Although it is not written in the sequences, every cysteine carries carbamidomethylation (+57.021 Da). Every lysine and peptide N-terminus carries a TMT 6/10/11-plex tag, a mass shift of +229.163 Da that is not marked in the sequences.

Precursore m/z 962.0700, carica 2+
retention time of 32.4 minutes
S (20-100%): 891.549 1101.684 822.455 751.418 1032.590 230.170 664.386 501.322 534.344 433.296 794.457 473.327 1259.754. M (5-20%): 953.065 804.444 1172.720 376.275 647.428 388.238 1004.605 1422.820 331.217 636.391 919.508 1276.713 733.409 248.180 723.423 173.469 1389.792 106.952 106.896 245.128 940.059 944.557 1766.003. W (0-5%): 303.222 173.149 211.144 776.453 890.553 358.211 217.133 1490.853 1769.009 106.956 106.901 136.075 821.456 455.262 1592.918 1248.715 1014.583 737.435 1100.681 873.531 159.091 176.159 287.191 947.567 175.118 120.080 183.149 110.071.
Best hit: TGLYSAPLPFITGK
Est. probability: 0.99
Calculated mass: 1922.1283 Da
Share of listed intensity explained: 88%
Backbone bonds with an ion: 12 of 13
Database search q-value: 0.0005
Protein match: Probable quinone oxidoreductase (CTHT_0037650, G0S805)
Precursor neutral mass: 1922.125 Da
Order not shown by the fragments: P9-F10
Annotation: y6 (891.549), y8 (1101.684), b6 (822.455), b5 (751.418), b8 (1032.590), intact tag (230.170), b4 (664.386), b3 (501.322), y3 (534.344), y2 (433.296), a6 (794.457), a3 (473.327), y10 (1259.754), precursor-H2O++ (953.065), b6-H2O (804.444), y9 (1172.720), y1 (376.275), y4 (647.428), b2 (388.238), y11 (1422.820), b1 (331.217), a4 (636.391), b7 (919.508), b10 (1276.713), b5-H2O (733.409), a5 (723.423), b11 (1389.792), internal-PF (245.128), a1 (303.222), internal-PL (211.144), internal-LPF (358.211), internal-PF-CO (217.133), b12 (1490.853), Imm-Y (136.075), internal-PLPF (455.262), y13 (1592.918), a10 (1248.715), b8-H2O (1014.583), y6-H2O (873.531), Imm-F (120.080), internal-PL-CO (183.149)

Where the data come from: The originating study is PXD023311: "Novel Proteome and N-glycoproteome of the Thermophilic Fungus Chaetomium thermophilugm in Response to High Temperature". The origin of the sample is Thermochaetoides thermophila. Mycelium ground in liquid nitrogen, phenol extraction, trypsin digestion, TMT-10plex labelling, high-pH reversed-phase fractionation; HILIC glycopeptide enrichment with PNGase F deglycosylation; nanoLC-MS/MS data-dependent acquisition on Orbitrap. For digestion, trypsin was used. MS/MS on Q Exactive Plus, fragmentation by HCD.